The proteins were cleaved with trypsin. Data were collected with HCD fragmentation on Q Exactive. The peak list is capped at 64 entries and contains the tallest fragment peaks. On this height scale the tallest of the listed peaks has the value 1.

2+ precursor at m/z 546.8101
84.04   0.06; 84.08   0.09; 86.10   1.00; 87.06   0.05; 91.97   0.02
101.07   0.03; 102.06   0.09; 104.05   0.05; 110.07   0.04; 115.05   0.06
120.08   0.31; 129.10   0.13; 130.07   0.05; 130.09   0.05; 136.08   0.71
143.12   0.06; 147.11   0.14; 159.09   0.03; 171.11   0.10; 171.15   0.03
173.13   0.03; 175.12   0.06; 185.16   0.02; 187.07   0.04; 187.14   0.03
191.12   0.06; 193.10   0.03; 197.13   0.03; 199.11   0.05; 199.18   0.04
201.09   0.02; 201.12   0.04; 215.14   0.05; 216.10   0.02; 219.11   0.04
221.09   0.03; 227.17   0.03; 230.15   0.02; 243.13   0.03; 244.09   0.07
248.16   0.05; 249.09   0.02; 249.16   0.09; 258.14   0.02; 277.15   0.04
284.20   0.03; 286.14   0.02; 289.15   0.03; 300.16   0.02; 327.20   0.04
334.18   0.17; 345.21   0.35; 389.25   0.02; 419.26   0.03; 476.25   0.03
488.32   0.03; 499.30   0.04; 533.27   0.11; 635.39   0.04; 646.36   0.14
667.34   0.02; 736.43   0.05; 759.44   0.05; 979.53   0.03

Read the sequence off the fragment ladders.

From precursor m/z 546.8101 and charge 2+, the neutral mass comes to 1091.606 Da.

Reading the y ions from the C-terminus, with water plus a proton (19.018) as the start:
y1 147.11: +128.09 = K
y2 248.16: +101.05 = T
y3 345.21: +97.05 = P
y4 476.25: +131.04 = M
y5 533.27: +57.02 = G
y6 646.36: +113.09 = L/I
y7 759.44: +113.08 = L/I
y9 979.53: +220.09 = a gap that fits G + Y (order open)
Subtract the last y ion from the whole peptide (MH+): 113.08 = L/I

b ladder as read from the N-terminus, with a proton (1.007) as the base:
b2 171.11: +170.10 = a gap that fits A + V, or G + L/I (order open)
b3 334.18: +163.07 = Y

b 171.11 plus y 979.53 differs from the neutral mass plus two protons by 57.02 = G

The assignment is IGYLLGMPTK, and calculation gives its mass as 1091.605 Da. The ladders do not distinguish L from I.

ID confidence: 99%
Fragment matches:
  84.08 Imm-K-NH3
  86.10 Imm-L/I
  104.05 Imm-M
  129.10 y1-H2O
  130.09 y1-NH3
  136.08 Imm-Y
  143.12 a2
  147.11 y1
  171.11 b2
  193.10 internal-GY-CO
  199.11 internal-PT
  199.18 internal-LL-CO
  221.09 internal-GY
  227.17 internal-LL
  230.15 y2-H2O
  248.16 y2
  249.16 internal-YL-CO
  277.15 internal-YL
  284.20 internal-LLG
  327.20 y3-H2O
  334.18 b3
  345.21 y3
  476.25 y4
  533.27 y5
  646.36 y6
  759.44 y7
  979.53 y9